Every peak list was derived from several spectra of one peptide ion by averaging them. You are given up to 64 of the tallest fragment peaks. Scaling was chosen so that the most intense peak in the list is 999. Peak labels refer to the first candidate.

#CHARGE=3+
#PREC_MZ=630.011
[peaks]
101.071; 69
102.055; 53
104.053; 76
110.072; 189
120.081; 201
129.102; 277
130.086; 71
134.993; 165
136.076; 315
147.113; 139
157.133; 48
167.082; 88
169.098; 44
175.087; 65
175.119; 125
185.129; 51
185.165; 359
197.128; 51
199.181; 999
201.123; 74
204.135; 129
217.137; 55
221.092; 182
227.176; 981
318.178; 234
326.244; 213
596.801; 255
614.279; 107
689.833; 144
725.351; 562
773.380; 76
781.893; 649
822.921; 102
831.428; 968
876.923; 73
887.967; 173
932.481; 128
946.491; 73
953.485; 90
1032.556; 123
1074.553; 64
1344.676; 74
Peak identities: 147.113 y1+ | 204.135 y2+ | 318.178 y3+ | 596.801 y10++ | 689.833 y12++ | 725.351 y13++ | 781.893 y14++ | 831.428 y15++ | 887.967 y16++ | 227.176 b2+ | 326.244 b3+ | 129.102 y1-H2O+ | 130.086 y1-NH3+ | 614.279 y6-NH3+ | 773.380 y14-NH3++ | 822.921 y15-NH3++ | 199.181 a2+ | 157.133 internal IA-CO | 185.129 internal IA | 102.055 imm E | 136.076 imm Y
Peptide: ILVIAADERYLPTDNGK
Reliability: 99%
Alternative assignments: none
PTMs: none
Intensity explained: 73%
Species: Escherichia coli
Order not shown by the fragments: A6-D7, E8-D14

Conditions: The sample comes from Escherichia coli. Fragmentation was done with HCD.